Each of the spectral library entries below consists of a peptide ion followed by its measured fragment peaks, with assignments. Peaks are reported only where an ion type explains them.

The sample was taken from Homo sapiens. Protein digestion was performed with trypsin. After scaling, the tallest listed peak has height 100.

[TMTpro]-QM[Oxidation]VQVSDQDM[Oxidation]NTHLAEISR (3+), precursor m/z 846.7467
101.0714 | 42 "Imm-Q"
110.0716 | 61 "Imm-H"
112.0873 | 7 "Imm-R-NH3"
158.0925 | 12 "y1-NH3"
175.1190 | 50 "y1"
185.1286 | 4 "internal LA"
187.1077 | 5 "internal VS"
198.0876 | 5 "internal NT-H2O"
200.1396 | 7 "internal VQ-CO"
203.0664 | 9 "internal SD"
211.1190 | 4 "internal TH-CO"
216.0980 | 6 "internal NT"
219.1163 | 4 "internal M[Oxidation]V-CO"
223.1556 | 9 "internal HL-CO"
228.1344 | 15 "internal VQ"
239.1140 | 10 "internal TH"
244.0930 | 14 "internal DQ"
245.1246 | 17 "y2-NH3"
247.1109 | 4 "internal M[Oxidation]V"
251.1503 | 13 "internal HL"
262.0855 | 4 "internal M[Oxidation]N"
262.1511 | 39 "y2"
305.2147 | 13 "tag ion"
314.1713 | 9 "internal LAE"
331.1243 | 4 "internal SDQ"
352.1979 | 4 "internal THL"
359.1201 | 5 "internal DQD"
375.1703 | 5 "internal M[Oxidation]VQ"
375.2352 | 50 "y3"
405.2781 | 16 "a1"
433.2732 | 98 "b1"
446.1516 | 9 "internal SDQD"
451.2300 | 4 "internal HLAE"
486.2678 | 4 "y4-H2O"
504.2780 | 36 "y4"
516.3101 | 54 "b2-CH4SO"
557.3041 | 4 "y5-H2O"
575.3149 | 100 "y5"
580.3085 | 51 "b2"
615.3787 | 47 "b3-CH4SO"
651.3824 | 28 "a3"
679.3771 | 58 "b3"
688.3987 | 83 "y6"
743.4377 | 63 "b4-CH4SO"
807.4365 | 46 "b4"
825.4581 | 74 "y7"
842.5057 | 25 "b5-CH4SO"
906.5047 | 20 "b5"
926.5065 | 28 "y8"
929.5378 | 8 "b6-CH4SO"
993.5382 | 4 "b6"
1023.5278 | 5 "y9-NH3"
1040.5488 | 21 "y9"
1044.5646 | 14 "b7-CH4SO"
1108.5637 | 7 "b7"
1123.5852 | 26 "y10-CH4SO"
1187.5863 | 6 "y10"
1238.6125 | 17 "y11-CH4SO"
1287.6569 | 5 "b9-CH4SO"
1302.6154 | 4 "y11"
1366.6721 | 7 "y12-CH4SO"
1481.6975 | 7 "y13-CH4SO"
1568.7313 | 15 "y14-CH4SO"
1632.7343 | 4 "y14"
1667.8066 | 4 "y15-CH4SO"
1668.8037 | 6 "y15-CH4SO+i"
Certainty: 0.99

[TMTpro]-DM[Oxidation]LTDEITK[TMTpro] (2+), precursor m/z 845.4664
305.2146 | 75 "tag ion"
346.1244 | 5 "internal TDE"
392.2471 | 30 "a1"
420.2416 | 100 "b1"
451.3204 | 79 "y1"
503.2789 | 28 "b2-CH4SO"
535.3416 | 4 "y2-NH3"
552.3682 | 77 "y2"
567.2772 | 16 "b2"
616.3633 | 22 "b3-CH4SO"
652.3649 | 6 "a3"
665.4525 | 30 "y3"
680.3624 | 10 "b3"
717.4108 | 14 "b4-CH4SO"
776.4844 | 9 "y4-H2O"
781.4093 | 7 "b4"
794.4952 | 39 "y4"
832.4381 | 56 "b5-CH4SO"
896.4357 | 16 "b5"
909.5221 | 28 "y5"
961.4809 | 49 "b6-CH4SO"
1010.5696 | 20 "y6"
1025.4771 | 19 "b6"
1074.5663 | 26 "b7-CH4SO"
1123.6536 | 8 "y7"
1175.6124 | 12 "b8-CH4SO"
1206.6926 | 15 "y8-CH4SO"
1239.6182 | 4 "b8"
Certainty: 0.99